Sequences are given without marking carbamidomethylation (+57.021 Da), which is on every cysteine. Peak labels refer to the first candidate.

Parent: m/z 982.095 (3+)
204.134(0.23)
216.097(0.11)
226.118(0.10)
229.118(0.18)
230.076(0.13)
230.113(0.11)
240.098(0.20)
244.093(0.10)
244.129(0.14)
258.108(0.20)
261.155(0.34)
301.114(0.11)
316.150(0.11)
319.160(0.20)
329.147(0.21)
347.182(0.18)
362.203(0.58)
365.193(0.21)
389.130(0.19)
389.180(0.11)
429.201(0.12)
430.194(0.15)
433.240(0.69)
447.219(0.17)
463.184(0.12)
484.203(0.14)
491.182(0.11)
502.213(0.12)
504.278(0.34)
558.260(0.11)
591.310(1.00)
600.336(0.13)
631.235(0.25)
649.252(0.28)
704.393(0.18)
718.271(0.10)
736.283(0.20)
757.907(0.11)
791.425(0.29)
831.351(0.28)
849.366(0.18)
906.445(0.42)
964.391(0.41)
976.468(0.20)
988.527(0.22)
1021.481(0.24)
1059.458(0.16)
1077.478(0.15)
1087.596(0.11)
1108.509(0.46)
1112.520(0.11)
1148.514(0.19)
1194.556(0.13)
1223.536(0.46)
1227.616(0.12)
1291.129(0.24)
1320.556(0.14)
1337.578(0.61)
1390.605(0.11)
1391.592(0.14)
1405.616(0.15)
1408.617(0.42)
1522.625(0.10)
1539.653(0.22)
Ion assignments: 591.310: y6; 433.240: y4; 1337.578: y13; 362.203: y3; 1223.536: y12; 1108.509: y11; 906.445: y9; 1408.617: y14; 964.391: b9; 261.155: y2; 504.278: y5; 791.425: y8; 831.351: b8-H2O; 649.252: b6; 631.235: b6-H2O; 1021.481: y10; 1539.653: y15; 329.147: internal AEQ; 736.283: b7; 240.098: internal EQ-H2O; 258.108: internal EQ; 1148.514: b11; 389.130: b4; 849.366: b8; 704.393: y7; 229.118: internal DL; 1059.458: b10-H2O; 1405.616: b13; 1077.478: b10; 1320.556: y13-NH3; 484.203: b5-H2O; 244.129: y2-NH3; 1391.592: y14-NH3; 230.076: internal ND; 463.184: internal DLM(ox)S; 429.201: internal DLAE; 502.213: b5; 216.097: internal TN; 1390.605: y14-H2O; 316.150: internal SID; 491.182: internal DDLM(ox); 230.113: internal SAA; 301.114: internal AND; 1522.625: y15-NH3; 718.271: b7-H2O
Best match: SADDLM(ox)SIDLAEQMANDSDDSISAATNK, 99%
Mods: oxidation on M6; Formula: C116H190N32O53S2; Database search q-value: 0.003; Protein's organism: Homo sapiens; Specificity: one end was not made by the enzyme; Stretches of unproven order: S1-D4, E12-Q13, N27-K28

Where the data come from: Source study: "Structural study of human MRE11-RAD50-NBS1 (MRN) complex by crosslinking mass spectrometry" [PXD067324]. The biological material was derived from Homo sapiens. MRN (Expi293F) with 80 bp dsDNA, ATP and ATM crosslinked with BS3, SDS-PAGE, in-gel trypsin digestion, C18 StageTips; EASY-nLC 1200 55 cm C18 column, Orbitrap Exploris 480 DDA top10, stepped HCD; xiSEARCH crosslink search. Sample conditions: material: purified recombinant MRN complex with ATM and DNA; strain: Expi293F (expression host); treatment: BS3 crosslinking with 80 bp dsDNA, ATP and ATM; extract: in-gel trypsin digest. Digest: trypsin. Mass spectrometer: Orbitrap Exploris 480. The peak lists were processed by MaxQuant, which moves fragments of known charge to their 1+ m/z.